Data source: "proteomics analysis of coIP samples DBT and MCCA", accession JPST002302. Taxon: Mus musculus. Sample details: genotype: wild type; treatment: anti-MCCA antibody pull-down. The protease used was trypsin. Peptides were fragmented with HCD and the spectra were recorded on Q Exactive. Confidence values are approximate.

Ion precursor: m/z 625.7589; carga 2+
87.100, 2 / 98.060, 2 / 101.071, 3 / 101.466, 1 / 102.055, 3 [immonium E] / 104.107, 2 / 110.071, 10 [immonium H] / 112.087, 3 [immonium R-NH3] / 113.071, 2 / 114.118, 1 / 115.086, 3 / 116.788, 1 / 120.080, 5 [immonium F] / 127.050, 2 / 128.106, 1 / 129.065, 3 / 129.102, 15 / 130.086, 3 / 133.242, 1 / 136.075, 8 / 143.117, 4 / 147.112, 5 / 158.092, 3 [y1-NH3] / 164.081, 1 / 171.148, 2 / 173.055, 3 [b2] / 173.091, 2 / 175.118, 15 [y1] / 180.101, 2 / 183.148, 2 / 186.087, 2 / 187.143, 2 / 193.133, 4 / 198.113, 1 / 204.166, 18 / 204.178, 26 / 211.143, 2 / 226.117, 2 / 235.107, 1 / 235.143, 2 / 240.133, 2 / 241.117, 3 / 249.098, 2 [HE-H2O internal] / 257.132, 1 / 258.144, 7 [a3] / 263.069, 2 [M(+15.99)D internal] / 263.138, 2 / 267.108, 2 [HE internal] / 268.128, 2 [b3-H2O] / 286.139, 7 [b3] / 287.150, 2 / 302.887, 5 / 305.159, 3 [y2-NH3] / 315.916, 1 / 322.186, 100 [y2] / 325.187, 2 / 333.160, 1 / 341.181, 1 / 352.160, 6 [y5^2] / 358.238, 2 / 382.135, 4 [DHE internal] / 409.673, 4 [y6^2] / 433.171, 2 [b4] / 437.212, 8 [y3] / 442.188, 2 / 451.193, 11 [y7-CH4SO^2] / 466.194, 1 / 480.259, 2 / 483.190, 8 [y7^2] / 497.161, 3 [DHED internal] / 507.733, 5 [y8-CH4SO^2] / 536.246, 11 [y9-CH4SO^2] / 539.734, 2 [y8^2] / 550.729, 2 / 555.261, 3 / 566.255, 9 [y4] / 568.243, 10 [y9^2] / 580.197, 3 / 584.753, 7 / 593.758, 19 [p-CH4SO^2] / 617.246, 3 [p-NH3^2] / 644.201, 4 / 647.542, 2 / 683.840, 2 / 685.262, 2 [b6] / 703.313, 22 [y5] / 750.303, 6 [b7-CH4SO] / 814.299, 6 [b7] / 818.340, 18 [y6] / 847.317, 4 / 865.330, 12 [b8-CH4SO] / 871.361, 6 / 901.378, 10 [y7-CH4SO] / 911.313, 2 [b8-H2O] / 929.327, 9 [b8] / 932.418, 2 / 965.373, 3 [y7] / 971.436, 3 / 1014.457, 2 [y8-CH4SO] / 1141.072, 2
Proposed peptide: N(+0.98)GLM(+15.99)DHEDFR
Match confidence: 99%
Other candidates: none close
Modifications: deamidation on N1 and oxidation on M4
Calculated mass: 1249.5034 Da
From protein: Alpha-actinin-2 (Actn2, Q9JI91)
Residues whose order the peaks leave open: none